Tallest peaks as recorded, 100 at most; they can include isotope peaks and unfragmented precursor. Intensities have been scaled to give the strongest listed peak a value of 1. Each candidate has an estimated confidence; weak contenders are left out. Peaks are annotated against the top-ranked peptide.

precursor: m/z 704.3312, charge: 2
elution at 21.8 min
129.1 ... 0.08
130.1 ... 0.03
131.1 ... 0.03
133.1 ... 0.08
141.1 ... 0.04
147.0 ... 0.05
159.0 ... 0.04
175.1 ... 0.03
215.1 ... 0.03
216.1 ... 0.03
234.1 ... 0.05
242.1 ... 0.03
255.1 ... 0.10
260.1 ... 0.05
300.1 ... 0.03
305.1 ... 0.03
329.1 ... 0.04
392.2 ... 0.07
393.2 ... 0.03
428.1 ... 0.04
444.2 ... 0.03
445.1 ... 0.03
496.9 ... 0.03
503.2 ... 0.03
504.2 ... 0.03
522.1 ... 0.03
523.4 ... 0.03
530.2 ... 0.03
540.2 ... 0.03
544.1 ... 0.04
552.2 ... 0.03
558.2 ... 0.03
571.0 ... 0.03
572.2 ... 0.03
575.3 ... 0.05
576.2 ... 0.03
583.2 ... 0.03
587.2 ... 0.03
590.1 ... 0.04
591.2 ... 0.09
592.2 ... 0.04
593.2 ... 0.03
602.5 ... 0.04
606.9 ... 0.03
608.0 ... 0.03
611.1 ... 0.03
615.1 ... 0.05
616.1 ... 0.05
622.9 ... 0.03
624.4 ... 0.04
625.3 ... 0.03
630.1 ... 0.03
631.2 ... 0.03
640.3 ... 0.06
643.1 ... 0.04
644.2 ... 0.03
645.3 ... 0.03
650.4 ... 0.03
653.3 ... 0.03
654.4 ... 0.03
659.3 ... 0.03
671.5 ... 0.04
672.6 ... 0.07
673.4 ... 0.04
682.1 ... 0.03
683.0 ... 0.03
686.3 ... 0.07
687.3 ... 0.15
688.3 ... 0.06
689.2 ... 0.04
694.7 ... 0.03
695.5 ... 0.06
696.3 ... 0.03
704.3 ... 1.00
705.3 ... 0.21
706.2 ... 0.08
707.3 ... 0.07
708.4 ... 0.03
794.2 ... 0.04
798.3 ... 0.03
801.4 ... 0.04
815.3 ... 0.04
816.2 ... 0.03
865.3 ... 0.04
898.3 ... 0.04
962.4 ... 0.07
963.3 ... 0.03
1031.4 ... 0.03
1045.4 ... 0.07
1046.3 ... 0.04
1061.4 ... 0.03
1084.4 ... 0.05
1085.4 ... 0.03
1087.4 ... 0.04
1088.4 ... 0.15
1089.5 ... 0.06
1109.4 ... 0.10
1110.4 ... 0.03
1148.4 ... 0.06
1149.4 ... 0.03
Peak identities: 175.1 is y1 +R; 590.1 is y5; 687.3 is y6 +P; 815.3 is y7 +Q; 962.4 is y8 +M[Oxidation]; 1061.4 is y9 +V; 1148.4 is y10 +S; 159.0 is b1 +[Carbamidomethyl]-T; 260.1 is b2 +T; 572.2 is y5-H2O; 242.1 is b2-H2O; 329.1 is b3-H2O; 428.1 is b4-H2O; 801.4 is b7-NH3; 131.1 is a1; 695.5 is prec-H2O^2; 688.3 is y6+i; 963.3 is y8+i; 1149.4 is y10+i
Sequence: [Carbamidomethyl]-TTSVM[Oxidation]QPTAQDR
Posterior probability: 70%
Other candidates: anything else [30%]
Measured neutral mass: 1406.648 Da

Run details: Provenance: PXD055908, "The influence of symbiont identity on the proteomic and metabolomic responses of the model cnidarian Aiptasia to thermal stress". The sample originates from Exaiptasia diaphana. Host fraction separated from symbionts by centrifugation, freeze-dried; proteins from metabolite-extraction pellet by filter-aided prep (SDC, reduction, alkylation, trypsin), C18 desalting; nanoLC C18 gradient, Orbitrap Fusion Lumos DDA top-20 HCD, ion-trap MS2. Sample details: material: host tissue fraction (symbionts removed). For digestion, trypsin was used. How were the spectra acquired? On Orbitrap Fusion Lumos, using HCD. MS2 resolution: low (0.5 m/z tolerance).